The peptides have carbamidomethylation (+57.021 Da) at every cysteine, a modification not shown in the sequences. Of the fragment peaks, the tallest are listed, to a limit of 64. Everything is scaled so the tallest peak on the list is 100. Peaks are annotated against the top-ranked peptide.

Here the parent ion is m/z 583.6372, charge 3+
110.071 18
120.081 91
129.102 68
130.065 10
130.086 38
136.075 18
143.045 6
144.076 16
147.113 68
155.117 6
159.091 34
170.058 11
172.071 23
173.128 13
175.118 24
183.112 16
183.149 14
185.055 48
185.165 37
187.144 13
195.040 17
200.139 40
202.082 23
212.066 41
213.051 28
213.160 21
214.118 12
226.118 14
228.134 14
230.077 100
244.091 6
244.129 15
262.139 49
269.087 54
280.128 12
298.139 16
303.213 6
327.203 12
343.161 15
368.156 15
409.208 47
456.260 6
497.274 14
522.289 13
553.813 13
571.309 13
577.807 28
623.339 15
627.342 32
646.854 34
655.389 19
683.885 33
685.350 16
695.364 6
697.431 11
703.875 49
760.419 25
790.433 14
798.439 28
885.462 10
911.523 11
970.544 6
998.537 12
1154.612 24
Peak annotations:
m/z 147.11: y1 +K
m/z 262.14: y2 +D
m/z 409.21: y3 +F
m/z 522.29: y4 +I
m/z 623.34: y5 +T
m/z 497.27: y8 2+ +RDV
m/z 553.81: y9 2+ +L
m/z 646.85: y10 2+ +W
m/z 703.88: y11 2+ +N
m/z 760.42: y12 2+ +I
m/z 230.08: b2 +DN
m/z 343.16: b3 +I
m/z 129.10: y1-H2O
m/z 130.09: y1-NH3
m/z 244.13: y2-H2O
m/z 695.36: y11-NH3 2+
m/z 212.07: b2-H2O
m/z 213.05: b2-NH3
m/z 202.08: a2
m/z 200.14: internal NI-CO
m/z 228.13: internal NI
m/z 120.08: Imm-F
m/z 159.09: Imm-W
Best hit: DNINWLRDVTIFDK
Est. probability: 99%
Modified residues: none | Theoretical neutral mass: 1747.8893 Da | Error: +0.2 ppm | Share of listed intensity explained: 54% | Protein: Low-density lipoprotein receptor-related protein 2 (LRP2, P98164) | Taxon: Homo sapiens | Neutral mass: 1747.890 Da | Order not fixed by the main ion series: D1-N2, R7-V9

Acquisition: The sample material stems from Homo sapiens. Conditions of this sample: material: urine; clinical group: healthy; extract: protein fraction (ultrafiltration retentate, digested); fraction: fraction 6; method: LC-MS/MS, Q Exactive. The data were collected using HCD fragmentation.